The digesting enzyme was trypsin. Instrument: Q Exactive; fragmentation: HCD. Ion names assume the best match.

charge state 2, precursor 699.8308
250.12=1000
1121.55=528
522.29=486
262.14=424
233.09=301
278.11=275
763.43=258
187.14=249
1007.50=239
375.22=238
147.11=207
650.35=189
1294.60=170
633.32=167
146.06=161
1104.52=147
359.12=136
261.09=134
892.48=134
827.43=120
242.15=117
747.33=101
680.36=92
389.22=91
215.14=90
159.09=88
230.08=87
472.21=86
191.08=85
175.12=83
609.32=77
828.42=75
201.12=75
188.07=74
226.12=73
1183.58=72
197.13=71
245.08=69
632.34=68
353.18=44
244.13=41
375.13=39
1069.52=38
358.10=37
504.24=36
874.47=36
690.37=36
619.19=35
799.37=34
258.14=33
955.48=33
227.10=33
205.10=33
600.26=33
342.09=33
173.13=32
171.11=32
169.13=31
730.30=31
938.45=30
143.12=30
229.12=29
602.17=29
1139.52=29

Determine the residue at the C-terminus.
K = lysine.

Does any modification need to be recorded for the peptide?
No, none.

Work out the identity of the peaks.
250.12 a2; 1121.55 y9; 522.29 y4; 262.14 y2; 278.11 b2; 763.43 y6; 1007.50 y8; 375.22 y3; 147.11 y1; 650.35 y5; 633.32 y5-NH3; 1104.52 y9-NH3; 359.12 internal NDE; 261.09 b2-NH3; 892.48 y7; 242.15 internal LQ; 389.22 internal LQF; 230.08 internal ND; 472.21 internal NDEL; 201.12 internal LD-CO; 245.08 internal DE; 632.34 y5-H2O; 244.13 y2-H2O; 375.13 b3-NH3; 504.24 internal QFLD; 874.47 y7-H2O; 619.19 b5-NH3; 229.12 internal LD

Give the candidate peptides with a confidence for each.
NYNDELQFLDK, probability 99%

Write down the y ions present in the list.
y1, y2, y3, y4, y5, y6, y7, y8 and y9.

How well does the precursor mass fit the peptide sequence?
Error in ppm: +0.5 (calculated m/z 699.8304).

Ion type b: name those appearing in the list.
b2.

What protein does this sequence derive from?
RNA-splicing ligase RtcB homolog (Rtcb, Q6AYT3), residues 4 to 14.